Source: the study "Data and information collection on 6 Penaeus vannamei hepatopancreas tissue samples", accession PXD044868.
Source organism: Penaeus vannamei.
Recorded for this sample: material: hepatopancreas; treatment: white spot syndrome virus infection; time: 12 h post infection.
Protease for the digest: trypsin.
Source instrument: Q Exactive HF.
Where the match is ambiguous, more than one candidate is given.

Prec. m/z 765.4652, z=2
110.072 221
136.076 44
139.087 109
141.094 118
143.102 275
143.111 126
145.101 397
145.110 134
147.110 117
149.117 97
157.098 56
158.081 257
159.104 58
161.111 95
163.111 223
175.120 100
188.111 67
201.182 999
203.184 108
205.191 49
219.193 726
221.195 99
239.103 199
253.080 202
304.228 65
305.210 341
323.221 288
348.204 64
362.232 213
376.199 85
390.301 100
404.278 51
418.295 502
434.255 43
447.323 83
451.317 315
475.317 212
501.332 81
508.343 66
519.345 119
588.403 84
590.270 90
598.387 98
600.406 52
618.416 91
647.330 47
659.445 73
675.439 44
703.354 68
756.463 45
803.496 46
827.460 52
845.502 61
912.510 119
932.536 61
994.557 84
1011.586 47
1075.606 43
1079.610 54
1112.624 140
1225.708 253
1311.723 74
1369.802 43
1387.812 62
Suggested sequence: [+304.2054]-ITVGQEFK[+304.2054]
Match probability: 0.99
PTMs: an iTRAQ 8-plex tag on the N-terminus and an iTRAQ 8-plex tag on K8; Formula: C56[13C]14H116N16[15N]2O19; Theoretical neutral mass: 1528.9075 Da; Share of listed intensity explained: 21%; Cleavages seen: 7 of 7; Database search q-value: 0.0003; Order not shown by the fragments: none
Fragment assignments: [(390.301, "a1"), (418.295, "b1"), (451.317, "y1"), (501.332, "b2-18"), (519.345, "b2"), (598.387, "y2"), (600.406, "b3-18"), (618.416, "b3"), (675.439, "b4"), (756.463, "prec-18^2"), (803.496, "b5"), (912.510, "y5"), (932.536, "b6"), (994.557, "y6-17"), (1011.586, "y6"), (1079.610, "b7"), (1112.624, "y7")]